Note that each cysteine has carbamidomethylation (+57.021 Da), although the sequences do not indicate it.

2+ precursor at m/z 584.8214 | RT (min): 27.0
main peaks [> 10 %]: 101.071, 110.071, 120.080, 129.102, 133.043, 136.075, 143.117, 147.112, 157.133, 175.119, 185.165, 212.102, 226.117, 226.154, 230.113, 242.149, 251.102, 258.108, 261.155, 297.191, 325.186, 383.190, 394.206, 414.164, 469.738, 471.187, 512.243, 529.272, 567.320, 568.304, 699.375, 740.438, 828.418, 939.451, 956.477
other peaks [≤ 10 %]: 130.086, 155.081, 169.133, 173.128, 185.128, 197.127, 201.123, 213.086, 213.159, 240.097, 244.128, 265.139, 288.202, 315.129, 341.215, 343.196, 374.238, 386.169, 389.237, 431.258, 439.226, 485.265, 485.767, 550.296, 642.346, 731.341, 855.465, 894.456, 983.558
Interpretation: VIQEGIPQER
Posterior probability: 0.99
Mods: none
Theoretical neutral mass: 1167.6248 Da
Mass error: +3.0 ppm
Matched intensity: 39%
Bonds covered: 5 of 9
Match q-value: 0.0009
Source protein: Presequence protease, mitochondrial (LOC116298996, A0A6P8I4G8)
Protein positions: 425-434
Order taken from the database: V1-I2, G5-I6, P7-E9
Matched peaks: {"y1": 175.119, "y4": 529.272, "y6": 699.375, "y7": 828.418, "y8": 956.477, "b2": 213.159, "b3": 341.215, "y4-17": 512.243, "y8-17": 939.451, "y8-18(2+)": 469.738, "a2": 185.165, "internal-QEG": 315.129, "immonium Q": 101.071}

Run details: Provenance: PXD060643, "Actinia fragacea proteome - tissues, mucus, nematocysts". Sample species: Actinia fragacea. Sample details: material: nematocysts; extract: SDT buffer protein extract, trypsin digest. Digested with trypsin. Recorded on Q Exactive HF.